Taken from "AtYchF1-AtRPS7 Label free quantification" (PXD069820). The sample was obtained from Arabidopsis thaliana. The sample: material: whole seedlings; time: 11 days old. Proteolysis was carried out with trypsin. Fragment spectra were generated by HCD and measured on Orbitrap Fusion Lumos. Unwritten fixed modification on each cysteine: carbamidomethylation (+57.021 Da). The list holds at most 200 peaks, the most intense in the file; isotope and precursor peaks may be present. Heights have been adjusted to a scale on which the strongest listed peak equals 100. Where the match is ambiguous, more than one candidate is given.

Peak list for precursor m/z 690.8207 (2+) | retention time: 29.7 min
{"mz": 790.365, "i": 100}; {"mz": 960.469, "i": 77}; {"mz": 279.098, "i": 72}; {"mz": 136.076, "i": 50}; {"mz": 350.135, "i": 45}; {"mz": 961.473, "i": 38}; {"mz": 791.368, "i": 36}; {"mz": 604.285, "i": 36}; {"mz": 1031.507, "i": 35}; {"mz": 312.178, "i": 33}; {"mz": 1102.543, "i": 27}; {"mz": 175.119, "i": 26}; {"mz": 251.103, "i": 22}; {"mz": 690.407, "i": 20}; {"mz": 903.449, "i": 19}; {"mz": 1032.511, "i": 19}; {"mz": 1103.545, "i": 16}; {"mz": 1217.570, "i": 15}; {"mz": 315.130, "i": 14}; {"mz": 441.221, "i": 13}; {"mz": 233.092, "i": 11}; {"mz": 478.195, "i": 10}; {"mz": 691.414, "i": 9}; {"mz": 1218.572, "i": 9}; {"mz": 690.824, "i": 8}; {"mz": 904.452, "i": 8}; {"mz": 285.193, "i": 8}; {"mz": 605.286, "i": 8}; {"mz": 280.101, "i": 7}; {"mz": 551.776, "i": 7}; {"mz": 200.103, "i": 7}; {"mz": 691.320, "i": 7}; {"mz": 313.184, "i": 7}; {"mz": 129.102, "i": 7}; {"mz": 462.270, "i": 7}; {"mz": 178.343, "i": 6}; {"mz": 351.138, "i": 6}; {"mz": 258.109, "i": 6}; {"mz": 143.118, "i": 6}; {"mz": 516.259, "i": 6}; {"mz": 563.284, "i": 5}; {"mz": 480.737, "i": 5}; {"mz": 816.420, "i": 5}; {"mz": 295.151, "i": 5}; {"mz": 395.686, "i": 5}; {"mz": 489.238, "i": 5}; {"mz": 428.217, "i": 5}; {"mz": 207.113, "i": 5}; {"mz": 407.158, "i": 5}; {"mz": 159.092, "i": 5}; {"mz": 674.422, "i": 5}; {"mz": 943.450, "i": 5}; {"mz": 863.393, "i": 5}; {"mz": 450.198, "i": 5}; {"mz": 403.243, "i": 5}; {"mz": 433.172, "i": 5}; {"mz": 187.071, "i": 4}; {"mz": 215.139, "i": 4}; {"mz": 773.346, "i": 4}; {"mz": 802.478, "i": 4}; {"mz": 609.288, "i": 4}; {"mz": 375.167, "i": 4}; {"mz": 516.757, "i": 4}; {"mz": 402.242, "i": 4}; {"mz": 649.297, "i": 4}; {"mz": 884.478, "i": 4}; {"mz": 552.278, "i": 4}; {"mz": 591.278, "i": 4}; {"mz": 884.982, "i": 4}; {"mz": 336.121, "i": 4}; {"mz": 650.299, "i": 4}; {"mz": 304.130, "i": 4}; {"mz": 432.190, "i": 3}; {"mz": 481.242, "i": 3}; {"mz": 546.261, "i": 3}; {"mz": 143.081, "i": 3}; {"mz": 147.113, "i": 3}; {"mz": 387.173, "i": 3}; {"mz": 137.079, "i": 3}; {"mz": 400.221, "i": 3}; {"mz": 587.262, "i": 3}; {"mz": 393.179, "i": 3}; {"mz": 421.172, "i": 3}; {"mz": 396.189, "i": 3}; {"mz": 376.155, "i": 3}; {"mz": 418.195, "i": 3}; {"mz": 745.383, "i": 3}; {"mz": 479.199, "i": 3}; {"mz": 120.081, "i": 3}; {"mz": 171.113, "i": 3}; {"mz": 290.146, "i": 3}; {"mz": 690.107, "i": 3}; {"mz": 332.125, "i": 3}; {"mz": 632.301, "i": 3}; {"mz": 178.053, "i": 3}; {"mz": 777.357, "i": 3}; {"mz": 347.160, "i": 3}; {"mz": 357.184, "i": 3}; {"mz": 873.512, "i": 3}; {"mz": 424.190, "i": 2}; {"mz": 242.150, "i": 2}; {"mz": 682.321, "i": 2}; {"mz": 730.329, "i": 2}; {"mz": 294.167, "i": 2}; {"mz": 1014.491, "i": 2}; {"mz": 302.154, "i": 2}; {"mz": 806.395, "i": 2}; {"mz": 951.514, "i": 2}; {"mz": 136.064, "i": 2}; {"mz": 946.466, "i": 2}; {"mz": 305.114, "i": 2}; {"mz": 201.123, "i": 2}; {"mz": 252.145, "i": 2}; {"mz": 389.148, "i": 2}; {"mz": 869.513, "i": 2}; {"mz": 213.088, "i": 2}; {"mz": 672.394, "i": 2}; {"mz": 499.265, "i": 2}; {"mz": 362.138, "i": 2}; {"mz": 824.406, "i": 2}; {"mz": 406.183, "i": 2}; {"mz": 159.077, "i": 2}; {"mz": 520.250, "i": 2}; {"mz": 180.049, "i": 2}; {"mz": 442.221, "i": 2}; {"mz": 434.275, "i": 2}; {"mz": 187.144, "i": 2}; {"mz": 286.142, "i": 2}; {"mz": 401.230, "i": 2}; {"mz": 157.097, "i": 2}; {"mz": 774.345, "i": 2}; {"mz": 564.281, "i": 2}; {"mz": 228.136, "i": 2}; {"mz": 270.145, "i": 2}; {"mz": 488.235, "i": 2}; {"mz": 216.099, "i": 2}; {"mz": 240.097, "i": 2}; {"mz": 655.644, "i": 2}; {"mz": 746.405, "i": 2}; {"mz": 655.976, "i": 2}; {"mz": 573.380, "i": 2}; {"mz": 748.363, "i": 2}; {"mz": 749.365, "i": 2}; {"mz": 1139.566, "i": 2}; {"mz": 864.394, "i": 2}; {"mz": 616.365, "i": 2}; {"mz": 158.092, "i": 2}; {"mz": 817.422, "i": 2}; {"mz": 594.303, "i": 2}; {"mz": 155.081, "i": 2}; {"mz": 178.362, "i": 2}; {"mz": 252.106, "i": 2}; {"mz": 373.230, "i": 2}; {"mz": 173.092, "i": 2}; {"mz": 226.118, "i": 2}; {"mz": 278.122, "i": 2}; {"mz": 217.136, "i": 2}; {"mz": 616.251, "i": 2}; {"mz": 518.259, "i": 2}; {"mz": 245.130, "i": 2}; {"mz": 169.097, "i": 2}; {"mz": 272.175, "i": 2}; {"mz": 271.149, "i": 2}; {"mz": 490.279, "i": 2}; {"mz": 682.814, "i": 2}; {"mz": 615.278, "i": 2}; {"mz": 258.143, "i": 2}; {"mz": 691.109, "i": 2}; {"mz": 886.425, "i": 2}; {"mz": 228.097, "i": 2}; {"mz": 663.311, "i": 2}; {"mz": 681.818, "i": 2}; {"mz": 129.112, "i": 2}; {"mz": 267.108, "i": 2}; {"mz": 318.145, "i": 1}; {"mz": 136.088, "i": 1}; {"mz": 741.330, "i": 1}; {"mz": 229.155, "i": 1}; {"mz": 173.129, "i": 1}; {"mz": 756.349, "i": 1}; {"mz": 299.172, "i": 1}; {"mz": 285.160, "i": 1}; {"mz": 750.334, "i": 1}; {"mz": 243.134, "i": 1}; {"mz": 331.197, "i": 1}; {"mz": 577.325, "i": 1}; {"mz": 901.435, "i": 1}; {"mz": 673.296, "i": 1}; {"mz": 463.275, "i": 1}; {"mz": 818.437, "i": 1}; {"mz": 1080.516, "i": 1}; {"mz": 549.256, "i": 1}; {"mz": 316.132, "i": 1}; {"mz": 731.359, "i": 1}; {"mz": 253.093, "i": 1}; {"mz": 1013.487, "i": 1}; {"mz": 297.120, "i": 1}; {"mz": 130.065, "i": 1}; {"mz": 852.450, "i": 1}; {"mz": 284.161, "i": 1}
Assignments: y_1 (175.12); y_2 (312.18); y_3 (441.22); y_4 (604.29); y_5 (790.37); y_5^2 (395.69); y_6 (903.45); y_7 (960.47); y_7^2 (480.74); y_8 (1031.51); y_8^2 (516.26); y_9 (1102.54); y_9^2 (551.78); y_10 (1217.57); y_10^2 (609.29); b_2 (279.10); b_3 (350.14); b_4 (421.17); b_5 (478.20); b_6 (591.28); b_7 (777.36); y_1-17 (158.09); y_2-18 (294.17); y_2-17 (295.15); y_3-17 (424.19); y_4-17 (587.26); y_5-17^2 (387.17); y_6-17 (886.43); y_7-17 (943.45); y_8-18 (1013.49); b_3-18 (332.13); a_2 (251.10); a_4 (393.18); a_5 (450.20); a_6 (563.28); a_7 (749.37); prec-18^2 (681.82); prec^2 (690.82); int AA (143.08); int GI-28 (143.12); int DA-28 (159.08); int GI (171.11); int DA (187.07); int AAG (200.10); int AGI (242.15); int DAA (258.11); int EH (267.11); int DAAG (315.13); int WYEH (616.25); imm(R) (129.11); imm(Y) (136.08); imm(W) (159.09); imm(Y) isotope (137.08); a_2 isotope (252.11); b_2 isotope (280.10); y_2 isotope (313.18); int DAAG isotope (316.13); b_3 isotope (351.14); y_5^2 isotope (396.19); y_3 isotope (442.22); b_5 isotope (479.20); y_7^2 isotope (481.24); y_8^2 isotope (516.76); y_9^2 isotope (552.28); y_4 isotope (605.29); prec-18^2 isotope (682.32); prec^2 isotope (691.32); y_5 isotope (791.37); y_6 isotope (904.45); y_7 isotope (961.47); y_8 isotope (1032.51); y_9 isotope (1103.55); y_10 isotope (1218.57)
Top candidate: YDAAGIWYEHR
Chance of being right: 0.99
Explained intensity: 72%; Protein: Cytosolic isocitrate dehydrogenase [NADP] (CICDH, Q9SRZ6)